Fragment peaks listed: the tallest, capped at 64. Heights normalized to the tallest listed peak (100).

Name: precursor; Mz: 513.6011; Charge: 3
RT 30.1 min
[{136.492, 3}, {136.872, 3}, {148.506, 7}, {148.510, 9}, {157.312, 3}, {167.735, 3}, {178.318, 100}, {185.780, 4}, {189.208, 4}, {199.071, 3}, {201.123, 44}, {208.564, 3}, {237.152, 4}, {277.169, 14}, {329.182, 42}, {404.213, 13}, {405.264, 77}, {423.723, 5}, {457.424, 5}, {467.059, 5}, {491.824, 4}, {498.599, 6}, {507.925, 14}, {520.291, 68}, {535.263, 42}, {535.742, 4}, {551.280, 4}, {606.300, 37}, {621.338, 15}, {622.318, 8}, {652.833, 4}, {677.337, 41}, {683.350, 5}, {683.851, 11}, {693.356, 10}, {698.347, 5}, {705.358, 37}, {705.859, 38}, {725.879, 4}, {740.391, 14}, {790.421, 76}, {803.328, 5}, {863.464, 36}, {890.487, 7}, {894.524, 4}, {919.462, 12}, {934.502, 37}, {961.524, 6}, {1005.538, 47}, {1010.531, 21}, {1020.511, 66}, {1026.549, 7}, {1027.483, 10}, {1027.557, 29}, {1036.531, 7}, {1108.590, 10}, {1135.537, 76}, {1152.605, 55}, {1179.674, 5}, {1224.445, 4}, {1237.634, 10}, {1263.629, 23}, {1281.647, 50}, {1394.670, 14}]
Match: KMKDTELAAFEQK
P(correct): 0.99
Chemical formula: C67H111N17O22S; Theoretical neutral mass: 1537.7810 Da; Mass error: +0.3 ppm; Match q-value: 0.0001; Order not shown by the fragments: none
Marked peaks:
[{136.492, 3} (unassigned), {136.872, 3} (unassigned), {148.506, 7} (unassigned), {148.510, 9} (unassigned), {157.312, 3} (unassigned), {167.735, 3} (unassigned), {178.318, 100} (unassigned), {185.780, 4} (unassigned), {189.208, 4} (unassigned), {199.071, 3} (unassigned), {201.123, 44} (unassigned), {208.564, 3} (unassigned), {237.152, 4} (unassigned), {277.169, 14} (c2), {329.182, 42} (unassigned), {404.213, 13} (y3), {405.264, 77} (c3), {423.723, 5} (b7²⁺), {457.424, 5} (unassigned), {467.059, 5} (unassigned), {491.824, 4} (unassigned), {498.599, 6} (unassigned), {507.925, 14} (prec-NH3³⁺), {520.291, 68} (c4), {535.263, 42} (z4), {535.742, 4} (unassigned), {551.280, 4} (y4), {606.300, 37} (z5), {621.338, 15} (c5), {622.318, 8} (y5), {652.833, 4} (unassigned), {677.337, 41} (z6), {683.350, 5} (unassigned), {683.851, 11} (unassigned), {693.356, 10} (y6), {698.347, 5} (unassigned), {705.358, 37} (c12²⁺), {705.859, 38} (c12²⁺ isotope), {725.879, 4} (unassigned), {740.391, 14} (unassigned), {790.421, 76} (z7), {803.328, 5} (unassigned), {863.464, 36} (c7), {890.487, 7} (unassigned), {894.524, 4} (unassigned), {919.462, 12} (z8), {934.502, 37} (c8), {961.524, 6} (unassigned), {1005.538, 47} (c9), {1010.531, 21} (unassigned), {1020.511, 66} (z9), {1026.549, 7} (unassigned), {1027.483, 10} (unassigned), {1027.557, 29} (unassigned), {1036.531, 7} (y9), {1108.590, 10} (unassigned), {1135.537, 76} (z10), {1152.605, 55} (c10), {1179.674, 5} (unassigned), {1224.445, 4} (unassigned), {1237.634, 10} (unassigned), {1263.629, 23} (z11), {1281.647, 50} (c11), {1394.670, 14} (z12)]

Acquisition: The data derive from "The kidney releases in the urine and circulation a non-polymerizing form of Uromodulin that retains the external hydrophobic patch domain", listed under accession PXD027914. Recorded for this sample: organism: Homo sapiens; method: Orbitrap Fusion Lumos, trypsin digest, EThcD. The enzyme used for digestion was trypsin. Spectra were acquired by EThcD fragmentation.